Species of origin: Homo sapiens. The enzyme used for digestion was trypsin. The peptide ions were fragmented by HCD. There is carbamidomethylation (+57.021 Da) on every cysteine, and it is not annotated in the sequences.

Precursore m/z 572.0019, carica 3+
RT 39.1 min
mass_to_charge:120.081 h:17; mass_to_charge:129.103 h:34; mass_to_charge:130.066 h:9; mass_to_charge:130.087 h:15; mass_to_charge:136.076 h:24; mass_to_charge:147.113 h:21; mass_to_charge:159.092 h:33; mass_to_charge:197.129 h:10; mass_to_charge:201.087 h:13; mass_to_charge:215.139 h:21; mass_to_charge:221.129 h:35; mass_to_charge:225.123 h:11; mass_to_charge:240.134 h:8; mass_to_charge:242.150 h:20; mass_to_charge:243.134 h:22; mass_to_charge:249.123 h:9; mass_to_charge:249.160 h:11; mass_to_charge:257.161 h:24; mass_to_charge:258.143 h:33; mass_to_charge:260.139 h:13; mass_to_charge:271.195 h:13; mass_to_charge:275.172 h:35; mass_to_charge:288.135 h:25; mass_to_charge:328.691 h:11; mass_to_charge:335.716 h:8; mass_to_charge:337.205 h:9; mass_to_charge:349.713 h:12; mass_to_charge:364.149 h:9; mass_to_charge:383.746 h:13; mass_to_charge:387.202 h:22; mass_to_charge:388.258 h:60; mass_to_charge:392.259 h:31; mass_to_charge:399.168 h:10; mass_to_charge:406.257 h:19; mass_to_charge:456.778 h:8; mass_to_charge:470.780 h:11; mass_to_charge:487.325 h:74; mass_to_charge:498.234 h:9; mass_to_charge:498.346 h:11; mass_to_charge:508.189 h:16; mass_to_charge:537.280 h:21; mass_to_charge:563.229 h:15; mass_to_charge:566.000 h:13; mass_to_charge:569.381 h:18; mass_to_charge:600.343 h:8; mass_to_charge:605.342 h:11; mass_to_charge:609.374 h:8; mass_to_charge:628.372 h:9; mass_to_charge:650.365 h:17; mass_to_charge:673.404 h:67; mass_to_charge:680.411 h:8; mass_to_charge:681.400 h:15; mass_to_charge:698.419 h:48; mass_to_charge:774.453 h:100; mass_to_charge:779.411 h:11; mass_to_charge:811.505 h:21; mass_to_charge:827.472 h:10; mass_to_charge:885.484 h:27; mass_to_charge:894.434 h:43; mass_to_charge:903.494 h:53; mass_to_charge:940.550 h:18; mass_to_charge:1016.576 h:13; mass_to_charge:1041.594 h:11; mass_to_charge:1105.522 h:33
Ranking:
1. KKQLAELETWVIQK | 0.99
Formula: C79H132N20O22 | Theoretical neutral mass: 1712.9825 Da | Error: +0.8 ppm | Backbone bonds with an ion: 11 of 13 | Source protein: Histone-lysine N-methyltransferase SETDB1 (SETDB1, Q15047) | Location: 58-71 | Order taken from the database: Q3-L4
Ions assigned: 774.453 is y6 | 487.325 is y4 | 673.404 is y5 | 388.258 is y3 | 903.494 is y7 | 698.419 is b6 | 275.172 is y2 | 129.103 is b2²⁺ | 159.092 is W immonium | 258.143 is y2-NH3 | 885.484 is y7-H2O | 288.135 is TW internal | 257.161 is y2-H2O | 387.202 is TWV internal | 243.134 is EL internal | 147.113 is y1 | 811.505 is b7 | 215.139 is EL-CO internal | 242.150 is QL internal | 406.257 is b7²⁺ | 569.381 is b5 | 940.550 is b8 | 681.400 is b6-NH3 | 130.087 is y1-NH3 | 201.087 is AE internal | 566.000 is parent-H2O³⁺ | 260.139 is TW-CO internal | 1016.576 is y8 | 349.713 is b6²⁺ | 498.346 is b4 | 225.123 is EL-H2O internal | 328.691 is y5-NH3²⁺ | 470.780 is b8²⁺ | 605.342 is b10-H2O²⁺ | 1041.594 is b9 | 337.205 is y5²⁺ | 680.411 is b6-H2O